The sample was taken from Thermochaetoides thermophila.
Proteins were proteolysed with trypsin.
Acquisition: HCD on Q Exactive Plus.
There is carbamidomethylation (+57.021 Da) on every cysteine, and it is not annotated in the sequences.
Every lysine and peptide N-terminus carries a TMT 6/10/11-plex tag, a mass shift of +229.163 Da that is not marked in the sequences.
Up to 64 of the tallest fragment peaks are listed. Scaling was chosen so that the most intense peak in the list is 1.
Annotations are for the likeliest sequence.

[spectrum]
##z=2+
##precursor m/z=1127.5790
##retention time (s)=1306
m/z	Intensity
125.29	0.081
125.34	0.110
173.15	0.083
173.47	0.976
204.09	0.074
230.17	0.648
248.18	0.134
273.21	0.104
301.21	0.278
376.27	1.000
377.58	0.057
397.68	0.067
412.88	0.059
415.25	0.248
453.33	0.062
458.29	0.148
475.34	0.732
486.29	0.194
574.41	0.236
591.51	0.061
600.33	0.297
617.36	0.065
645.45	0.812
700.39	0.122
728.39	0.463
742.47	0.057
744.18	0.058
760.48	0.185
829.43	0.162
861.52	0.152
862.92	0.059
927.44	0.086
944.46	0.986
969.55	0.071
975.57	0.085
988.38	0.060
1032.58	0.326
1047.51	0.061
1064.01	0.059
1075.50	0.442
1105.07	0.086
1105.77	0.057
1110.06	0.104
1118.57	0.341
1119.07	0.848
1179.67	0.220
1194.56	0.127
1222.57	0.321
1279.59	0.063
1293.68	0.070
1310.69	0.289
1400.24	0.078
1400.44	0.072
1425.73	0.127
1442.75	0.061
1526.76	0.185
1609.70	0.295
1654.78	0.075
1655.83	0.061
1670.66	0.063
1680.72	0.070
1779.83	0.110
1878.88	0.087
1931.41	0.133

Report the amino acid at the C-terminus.
K, lysine.

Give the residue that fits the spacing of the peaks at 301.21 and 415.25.
Subtraction gives 114.04, which matches the residue mass of asparagine (N) (114.04).

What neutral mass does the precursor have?
With 1.00728 as the proton mass, (m/z − 1.00728) × 2 = 2253.143 Da.

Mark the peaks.
230.17 -> tag ion; 273.21 -> a1; 301.21 -> b1; 376.27 -> y1; 415.25 -> b2; 458.29 -> a3; 475.34 -> y2; 486.29 -> b3; 574.41 -> y3; 600.33 -> b4; 645.45 -> y4; 700.39 -> a5; 728.39 -> b5; 760.48 -> y5; 829.43 -> b6; 861.52 -> y6; 927.44 -> b7-NH3; 944.46 -> b7; 975.57 -> y7; 1032.58 -> y8; 1047.51 -> a8; 1075.50 -> b8; 1118.57 -> prec-H2O^2+; 1119.07 -> prec-NH3^2+; 1222.57 -> b9; 1279.59 -> b10; 1310.69 -> y10; 1425.73 -> y11; 1526.76 -> y12; 1609.70 -> b13; 1779.83 -> b15; 1878.88 -> b16

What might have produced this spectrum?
{"ANANQTDMFGNTDAVVK": "99%"}

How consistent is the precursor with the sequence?
The calculated m/z comes out at 1127.5805, for an error of -1.4 ppm.

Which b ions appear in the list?
b1, b2, b3, b4, b5, b6, b7, b8, b9, b10, b13, b15 and b16.

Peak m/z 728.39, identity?
m/z 728.39 is assigned as b5, that is, the first 5 residues (ANANQ), charge 1+.

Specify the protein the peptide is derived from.
Coatomer subunit alpha (CTHT_0049000, G0SB59, Chaetomium thermophilum), residues 187 to 203.